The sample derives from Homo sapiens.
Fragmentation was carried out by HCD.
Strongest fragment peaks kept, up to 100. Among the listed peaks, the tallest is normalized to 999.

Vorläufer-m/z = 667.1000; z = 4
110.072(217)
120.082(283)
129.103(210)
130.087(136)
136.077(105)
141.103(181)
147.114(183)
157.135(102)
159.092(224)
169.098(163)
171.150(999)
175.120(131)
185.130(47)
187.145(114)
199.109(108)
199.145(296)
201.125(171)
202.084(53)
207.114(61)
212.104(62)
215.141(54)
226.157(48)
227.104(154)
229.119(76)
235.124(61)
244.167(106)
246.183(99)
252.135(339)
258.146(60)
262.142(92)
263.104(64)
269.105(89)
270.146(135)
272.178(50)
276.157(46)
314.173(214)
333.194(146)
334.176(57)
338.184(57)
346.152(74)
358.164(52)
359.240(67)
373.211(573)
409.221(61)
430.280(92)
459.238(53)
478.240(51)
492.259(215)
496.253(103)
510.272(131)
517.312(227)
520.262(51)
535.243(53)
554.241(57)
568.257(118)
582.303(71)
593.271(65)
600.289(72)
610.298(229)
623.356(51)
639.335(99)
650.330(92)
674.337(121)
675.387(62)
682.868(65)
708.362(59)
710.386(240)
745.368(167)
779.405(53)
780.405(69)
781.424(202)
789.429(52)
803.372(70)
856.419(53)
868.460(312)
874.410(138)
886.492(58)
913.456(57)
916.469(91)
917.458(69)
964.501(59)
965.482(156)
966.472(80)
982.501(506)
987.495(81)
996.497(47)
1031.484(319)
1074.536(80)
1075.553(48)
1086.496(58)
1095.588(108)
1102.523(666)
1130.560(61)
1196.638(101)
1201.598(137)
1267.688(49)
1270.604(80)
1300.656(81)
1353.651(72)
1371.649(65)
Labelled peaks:
  147.114 y1
  276.157 y2
  373.211 y3
  510.272 y4
  623.356 y5
  710.386 y6
  781.424 y7
  868.460 y8
  982.501 y9
  1095.588 y10
  1196.638 y11
  682.868 y13(2+)
  129.103 y1-18
  130.087 y1-17
  258.146 y2-18
  492.259 y4-18
  964.501 y9-18
  965.482 y9-17
  252.135 PAT-18 internal
  270.146 PAT internal
  338.184 SLH internal
  409.221 ASLH internal
  110.072 imm(H)
  120.082 imm(F)
Suggested sequence: [Carbamyl]-AVSLDPIKSFEAPATINSASLHPEK (fairly high, 90%)
Theoretical neutral mass: 2664.3759 Da; Matched intensity: 34%; Backbone bonds with an ion: 12 of 24; Species: Homo sapiens; Stretches of unproven order: A1-A12, P13-A14